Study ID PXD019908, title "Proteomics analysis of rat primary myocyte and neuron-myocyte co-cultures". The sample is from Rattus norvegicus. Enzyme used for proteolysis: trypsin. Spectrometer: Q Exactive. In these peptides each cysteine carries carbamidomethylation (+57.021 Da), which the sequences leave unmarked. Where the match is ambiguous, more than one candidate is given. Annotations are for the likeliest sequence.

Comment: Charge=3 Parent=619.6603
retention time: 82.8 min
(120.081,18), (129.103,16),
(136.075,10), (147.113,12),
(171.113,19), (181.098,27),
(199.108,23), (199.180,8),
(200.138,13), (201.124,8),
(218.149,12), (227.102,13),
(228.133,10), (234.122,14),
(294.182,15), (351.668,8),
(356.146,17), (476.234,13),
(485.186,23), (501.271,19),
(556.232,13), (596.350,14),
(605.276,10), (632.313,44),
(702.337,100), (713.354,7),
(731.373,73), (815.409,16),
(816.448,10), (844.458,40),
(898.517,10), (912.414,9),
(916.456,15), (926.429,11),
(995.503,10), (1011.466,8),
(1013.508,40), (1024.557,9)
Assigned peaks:
129.103,y1-H2O
147.113,y1
171.113,internal-PT-CO
181.098,internal-PT-H2O
199.108,internal-PT
200.138,y2-H2O
201.124,y2-NH3
218.149,y2
227.102,internal-PE
351.668,y6²⁺
356.146,internal-PEE
476.234,y4
485.186,internal-PEEE
501.271,b5
605.276,y5
632.313,b6
702.337,y6
713.354,b7-H2O
731.373,b7
815.409,y7
844.458,b8
916.456,y8
995.503,y9-H2O
1013.508,y9
1024.557,b10-H2O
Peptide call: KGESVMVLPTLPEEEAK (near certain, 99%)
Monoisotopic mass: 1855.9601 Da | Intensity explained: 80% | Measured neutral mass: 1855.959 Da | Order not shown by the fragments: K1-V5